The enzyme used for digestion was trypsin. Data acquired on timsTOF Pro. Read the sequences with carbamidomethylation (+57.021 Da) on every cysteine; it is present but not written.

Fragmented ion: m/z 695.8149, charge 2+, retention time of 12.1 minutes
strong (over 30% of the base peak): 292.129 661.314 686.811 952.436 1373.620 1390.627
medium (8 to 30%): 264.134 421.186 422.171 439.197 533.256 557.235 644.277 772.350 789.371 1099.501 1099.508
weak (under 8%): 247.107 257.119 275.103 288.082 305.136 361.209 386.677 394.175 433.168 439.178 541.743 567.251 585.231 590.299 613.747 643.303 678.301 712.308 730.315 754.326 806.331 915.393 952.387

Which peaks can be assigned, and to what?
y3 +DVK = 361.209, y5 +GD = 533.256, y6 +Q = 661.314, y7 +Q = 789.371, y8 +Y = 952.436, y9 +F = 1099.508, b2 +QY = 292.129, b3 +F = 439.197, b5 +YQ = 730.315, b7 +QG = 915.393, y6-18 = 643.303, y7-17 = 772.350, y7-17^2 = 386.677, y9-17^2 = 541.743, b2-17 = 275.103, b3-18 = 421.186, b3-17 = 422.171, b4-17 = 585.231, b5-18 = 712.308, a2 = 264.134, prec-18^2 = 686.811, prec = 1390.627, GDD internal = 288.082

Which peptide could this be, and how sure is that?
1. QYFYQQGDDVK [firm]

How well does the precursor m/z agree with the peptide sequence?
Using the theoretical m/z of 695.8173, one obtains an error of -3.5 ppm.

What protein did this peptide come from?
Lipid droplet hydrolase 1 (LDH1, P38139), residues 254 to 264.

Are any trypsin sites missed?
Zero.